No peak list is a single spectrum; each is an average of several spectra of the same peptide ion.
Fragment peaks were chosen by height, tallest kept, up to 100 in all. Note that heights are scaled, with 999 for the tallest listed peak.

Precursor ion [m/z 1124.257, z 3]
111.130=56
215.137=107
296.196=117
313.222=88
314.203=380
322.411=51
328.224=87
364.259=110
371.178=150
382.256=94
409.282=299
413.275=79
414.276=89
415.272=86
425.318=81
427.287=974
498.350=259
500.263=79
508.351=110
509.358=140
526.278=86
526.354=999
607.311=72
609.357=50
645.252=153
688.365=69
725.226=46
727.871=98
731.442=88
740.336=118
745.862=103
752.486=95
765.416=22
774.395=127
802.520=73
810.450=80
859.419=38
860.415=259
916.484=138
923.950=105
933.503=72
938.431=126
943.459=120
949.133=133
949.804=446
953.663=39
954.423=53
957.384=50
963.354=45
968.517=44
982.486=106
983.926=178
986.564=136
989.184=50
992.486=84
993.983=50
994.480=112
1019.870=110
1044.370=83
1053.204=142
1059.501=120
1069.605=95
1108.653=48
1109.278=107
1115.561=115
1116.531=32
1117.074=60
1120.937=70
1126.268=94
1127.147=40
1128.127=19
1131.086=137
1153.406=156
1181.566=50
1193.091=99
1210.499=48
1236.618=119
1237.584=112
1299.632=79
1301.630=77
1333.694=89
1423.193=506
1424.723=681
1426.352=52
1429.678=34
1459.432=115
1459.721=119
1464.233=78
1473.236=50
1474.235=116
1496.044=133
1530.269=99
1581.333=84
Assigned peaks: 731.442 = y6; 933.503 = y8 +SD; 1333.694 = y12; 993.983 = y18++; 1193.091 = y22++; 1236.618 = y23++ +S; 1423.193 = y26++ +PFE; 215.137 = b2 +TI; 314.203 = b3 +V; 427.287 = b4 +L; 526.354 = b5 +V; 986.564 = b9; 500.263 = y4-NH3; 916.484 = y8-NH3; 1464.233 = y27-NH3++; 296.196 = b3-H2O; 409.282 = b4-H2O; 508.351 = b5-H2O; 752.486 = b7-H2O; 968.517 = b9-H2O; 994.480 = y18++ isotope
Proposed sequence: TIVLVPFESGVLELGSMQHIAESSDTIQTIR - very likely, 90%
Matched intensity: 38%
Backbone bonds with an ion: 10 of 30
Order not fixed by the main ion series: T1-I2, P6-E8, G10-E13, L14-H19, I20-S23, S24-D25, T26-R31

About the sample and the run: This one is from Zea mays. Method used for fragmentation: CID.